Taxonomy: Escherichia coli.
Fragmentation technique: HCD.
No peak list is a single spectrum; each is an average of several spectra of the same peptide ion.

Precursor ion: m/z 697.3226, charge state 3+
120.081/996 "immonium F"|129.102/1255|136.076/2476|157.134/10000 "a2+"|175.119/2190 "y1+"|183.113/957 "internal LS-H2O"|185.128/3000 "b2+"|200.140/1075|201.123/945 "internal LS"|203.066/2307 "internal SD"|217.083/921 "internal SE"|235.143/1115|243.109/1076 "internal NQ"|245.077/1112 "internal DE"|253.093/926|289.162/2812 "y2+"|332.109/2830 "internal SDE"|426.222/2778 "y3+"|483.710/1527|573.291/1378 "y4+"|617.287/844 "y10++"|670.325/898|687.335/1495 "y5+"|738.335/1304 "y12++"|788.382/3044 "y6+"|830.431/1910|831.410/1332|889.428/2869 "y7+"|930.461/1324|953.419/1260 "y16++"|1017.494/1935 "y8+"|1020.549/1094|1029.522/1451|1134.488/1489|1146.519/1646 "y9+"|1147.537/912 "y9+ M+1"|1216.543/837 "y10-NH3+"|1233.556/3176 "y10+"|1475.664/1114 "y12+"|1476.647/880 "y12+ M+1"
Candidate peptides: {"ALSDEVNQSEQTTNFHNR": 0.99}
Molecular formula: C85H132N28O34
Explained intensity: 75%
Cleavages seen: 12 of 17